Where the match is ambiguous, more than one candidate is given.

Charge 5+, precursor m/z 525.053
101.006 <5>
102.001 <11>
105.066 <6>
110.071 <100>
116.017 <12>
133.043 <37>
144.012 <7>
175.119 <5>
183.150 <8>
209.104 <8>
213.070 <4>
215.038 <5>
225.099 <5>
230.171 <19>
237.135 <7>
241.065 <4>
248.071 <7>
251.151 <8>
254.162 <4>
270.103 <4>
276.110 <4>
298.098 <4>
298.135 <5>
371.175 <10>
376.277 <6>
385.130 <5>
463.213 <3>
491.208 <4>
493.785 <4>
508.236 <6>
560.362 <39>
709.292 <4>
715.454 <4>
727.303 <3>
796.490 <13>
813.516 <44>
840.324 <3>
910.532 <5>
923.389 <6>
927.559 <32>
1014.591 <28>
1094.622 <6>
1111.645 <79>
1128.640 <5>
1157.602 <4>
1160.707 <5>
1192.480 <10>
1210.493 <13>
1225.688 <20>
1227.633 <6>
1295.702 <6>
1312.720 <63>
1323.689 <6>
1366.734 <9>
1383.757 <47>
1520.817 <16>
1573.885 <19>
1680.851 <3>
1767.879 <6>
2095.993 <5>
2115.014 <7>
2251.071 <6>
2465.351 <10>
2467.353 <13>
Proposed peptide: C(+57.02)PLHSC(+57.02)VSC(+57.02)HASNPSNPRPSK(+229.16)
Estimated confidence: secure, 99%
Next best: none close
Chemical formula: C104[13C]4H174N35[15N]O34S3 | Matched intensity: 77% | Backbone bonds with an ion: 15 of 20 | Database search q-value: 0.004 | Protein match: Histone-lysine N-methyltransferase NSD2 (NSD2, O96028) | Protein positions: 759-779 | Protein's organism: Homo sapiens | Stretches of unproven order: C1-L3, C6-V7, P17-R18, P19-S20
Ions assigned:
| m/z | ion |
|---|---|
| 110.07 | H immonium |
| 1111.65 | y8 |
| 1312.72 | y10 |
| 1383.76 | y11 |
| 813.52 | y5 |
| 560.36 | y3 |
| 133.04 | a1 |
| 927.56 | y6 |
| 1014.59 | y7 |
| 1225.69 | y9 |
| 230.17 | intact tag |
| 1520.82 | y12 |
| 796.49 | y5-NH3 |
| 371.18 | b3 |
| 1366.73 | y11-NH3 |
| 209.10 | internal HA |
| 251.15 | internal LH |
| 248.07 | internal SC(+57.02) |
| 1094.62 | y8-NH3 |
| 376.28 | y1 |
| 508.24 | b4 |
| 1767.88 | y14 |
| 1295.70 | y10-NH3 |
| 923.39 | b8-H2O |
| 2251.07 | y18 |
| 385.13 | internal HSC(+57.02) |
| 225.10 | internal HS |
| 2095.99 | y17-H2O |
| 910.53 | y6-NH3 |
| 298.14 | b5(2+) |
| 254.16 | internal PR |
| 270.10 | internal C(+57.02)H-CO |
| 298.10 | internal C(+57.02)H |
| 1680.85 | y13 |

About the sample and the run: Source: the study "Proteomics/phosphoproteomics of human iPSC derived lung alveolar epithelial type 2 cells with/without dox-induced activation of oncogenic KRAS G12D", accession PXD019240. Species of origin: Homo sapiens. The sample: strain: iPSC line with NKX2-1 GFP and SFTPC tdTomato reporters; material: iPSC-derived alveolar epithelial type 2 cells; genotype: doxycycline-inducible KRAS G12D in AAVS1; extract: whole proteome; tmt mix: doxycycline vs vehicle. Enzyme: trypsin. Mass spectrometer used: Q Exactive HF-X. Fragments with a clear isotope pattern were recalculated as singly charged ions.